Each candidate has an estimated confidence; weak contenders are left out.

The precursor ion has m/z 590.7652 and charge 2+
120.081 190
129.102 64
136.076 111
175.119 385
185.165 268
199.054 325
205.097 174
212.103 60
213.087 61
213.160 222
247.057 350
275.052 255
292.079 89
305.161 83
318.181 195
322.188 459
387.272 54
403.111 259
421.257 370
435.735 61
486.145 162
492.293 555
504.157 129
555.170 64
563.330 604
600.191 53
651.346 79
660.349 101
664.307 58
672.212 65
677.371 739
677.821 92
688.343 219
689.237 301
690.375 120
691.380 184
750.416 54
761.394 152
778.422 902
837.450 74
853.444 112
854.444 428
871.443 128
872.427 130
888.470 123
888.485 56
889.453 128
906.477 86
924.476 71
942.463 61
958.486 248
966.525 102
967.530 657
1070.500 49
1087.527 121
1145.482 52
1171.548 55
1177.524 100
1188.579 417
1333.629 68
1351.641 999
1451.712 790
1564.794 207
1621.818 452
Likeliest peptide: C[+39.9949]MQTNAAVFR
Certainty: 75%
Neutral mass: 1179.516 Da
Peak identities:
- 778.42: y7
- 677.37: y6
- 563.33: y5
- 492.29: y4
- 322.19: y2
- 175.12: y1
- 421.26: y3
- 247.06: a2
- 689.24: b6
- 403.11: b3
- 275.05: b2
- 318.18: int AVF
- 120.08: imm(F)
- 486.15: b4-H2O
- 761.39: y7-NH3
- 504.16: b4
- 889.45: y8-NH3
- 888.47: y8-H2O
- 660.35: y6-NH3
- 906.48: y8
- 305.16: y2-NH3
- 672.21: b6-NH3
- 600.19: b5-H2O

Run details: The study covers Spodoptera frugiperda and Trichoplusia ni. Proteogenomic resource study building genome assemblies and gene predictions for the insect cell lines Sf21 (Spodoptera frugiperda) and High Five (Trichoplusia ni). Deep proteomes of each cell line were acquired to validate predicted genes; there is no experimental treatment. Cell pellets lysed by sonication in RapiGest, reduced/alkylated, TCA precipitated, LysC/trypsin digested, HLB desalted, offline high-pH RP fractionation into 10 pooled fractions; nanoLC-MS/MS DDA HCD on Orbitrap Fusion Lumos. Experimental condition: strain: High Five; material: cells; extract: tryptic peptides, high pH reversed-phase prefractionated; method: MaxQuant Andromeda peak list, HCD FTMS. The sample was digested using trypsin. Processing: isotope clusters collapsed and converted to charge 1; other peaks left as measured.